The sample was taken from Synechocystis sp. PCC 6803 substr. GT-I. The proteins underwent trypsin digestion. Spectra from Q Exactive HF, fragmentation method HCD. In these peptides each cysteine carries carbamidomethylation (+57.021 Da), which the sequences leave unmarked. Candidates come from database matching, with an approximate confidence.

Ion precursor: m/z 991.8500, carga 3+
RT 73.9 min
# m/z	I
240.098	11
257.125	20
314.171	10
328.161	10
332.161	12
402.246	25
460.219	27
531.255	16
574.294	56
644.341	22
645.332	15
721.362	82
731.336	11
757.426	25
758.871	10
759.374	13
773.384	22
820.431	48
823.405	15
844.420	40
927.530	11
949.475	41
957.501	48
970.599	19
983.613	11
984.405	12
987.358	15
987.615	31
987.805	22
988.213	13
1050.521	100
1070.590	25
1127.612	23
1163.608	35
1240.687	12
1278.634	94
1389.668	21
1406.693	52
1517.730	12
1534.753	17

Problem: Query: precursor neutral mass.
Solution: Applying (m/z − 1.00728) × 3 yields 2972.528 Da.

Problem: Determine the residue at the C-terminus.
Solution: Arginine, i.e. R.

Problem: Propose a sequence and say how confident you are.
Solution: IAEPYAQALIGLAQQQN[Deamidated]LTEVFGDNLR (prob. 99%)

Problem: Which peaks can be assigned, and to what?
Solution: 1050.521 y(9)+, 1278.634 y(11)+, 721.362 y(6)+, 1406.693 y(12)+, 957.501 b(9)+, 820.431 y(7)+, 949.475 y(8)+, 844.420 b(8)+, 1163.608 y(10)+, 460.219 int PYAQ, 402.246 y(3)+, 1070.590 b(10)+, 1127.612 b(11)+, 644.341 int PYAQAL, 773.384 b(7)+, 1389.668 y(12)-NH3+, 257.125 int QQ, 1534.753 y(13)+, 531.255 int PYAQA, 759.374 y(13)-H2O++ M+1, 1517.730 y(13)-NH3+, 332.161 int PYA, 1240.687 b(12)+, 314.171 b(3)+, 758.871 y(13)-H2O++, 328.161 int AQQ

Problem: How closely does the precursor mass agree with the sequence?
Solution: Compared with the calculated m/z (991.8487), the error amounts to +1.3 ppm.

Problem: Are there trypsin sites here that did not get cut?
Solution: Count: 0.

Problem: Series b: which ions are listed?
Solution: b3, b7, b8, b9, b10, b11 and b12.

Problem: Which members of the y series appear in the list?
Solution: y3, y6, y7, y8, y9, y10, y11, y12 and y13.